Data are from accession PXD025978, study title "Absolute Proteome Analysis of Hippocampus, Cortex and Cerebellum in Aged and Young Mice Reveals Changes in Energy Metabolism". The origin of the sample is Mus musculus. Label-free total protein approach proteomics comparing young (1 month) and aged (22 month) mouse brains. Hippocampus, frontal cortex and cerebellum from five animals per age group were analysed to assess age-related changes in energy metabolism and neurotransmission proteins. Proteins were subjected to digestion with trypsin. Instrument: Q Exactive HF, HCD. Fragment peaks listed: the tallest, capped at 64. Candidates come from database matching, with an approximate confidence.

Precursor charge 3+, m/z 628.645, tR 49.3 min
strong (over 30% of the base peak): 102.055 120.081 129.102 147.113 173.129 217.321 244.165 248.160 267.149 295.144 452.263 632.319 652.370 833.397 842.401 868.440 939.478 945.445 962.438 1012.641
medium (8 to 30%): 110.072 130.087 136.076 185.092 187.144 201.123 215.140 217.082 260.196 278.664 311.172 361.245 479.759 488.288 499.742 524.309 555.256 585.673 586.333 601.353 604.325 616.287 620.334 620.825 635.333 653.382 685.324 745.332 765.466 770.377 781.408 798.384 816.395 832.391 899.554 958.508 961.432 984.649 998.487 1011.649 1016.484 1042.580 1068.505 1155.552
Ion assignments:
147.113	y1 +K
248.160	y2 +T
361.245	y3 +L
524.309	y4 +Y
652.370	y5 +Q
781.408	y6 +E
868.440	y7 +S
939.478	y8 +A
1155.552	y10 +SE
842.401	y15^2
201.123	b2 +SI
632.319	b6
945.445	b9 +PSE
1016.484	b10 +A
129.102	y1-H2O
130.087	y1-NH3
833.397	y15-H2O^2
499.742	b10-H2O^2
173.129	a2
604.325	a6
185.092	internal PS
187.144	internal LT-CO
215.140	internal LT
217.082	internal SE
102.055	immonium E
136.076	immonium Y
Peptide: SIGRSMPSEASEQYLTK
Estimated probability: 99%
Other candidates: none found
Calculated monoisotopic mass: 1882.9095 Da | Intensity explained: 49% | Protein: Neuronal cell adhesion molecule (Nrcam, Q810U4) | Protein positions: 720-736 | Precursor neutral mass: 1882.913 Da | Specificity: one end was not made by the enzyme | Order taken from the database: S1-I2, G3-M6, S8-E9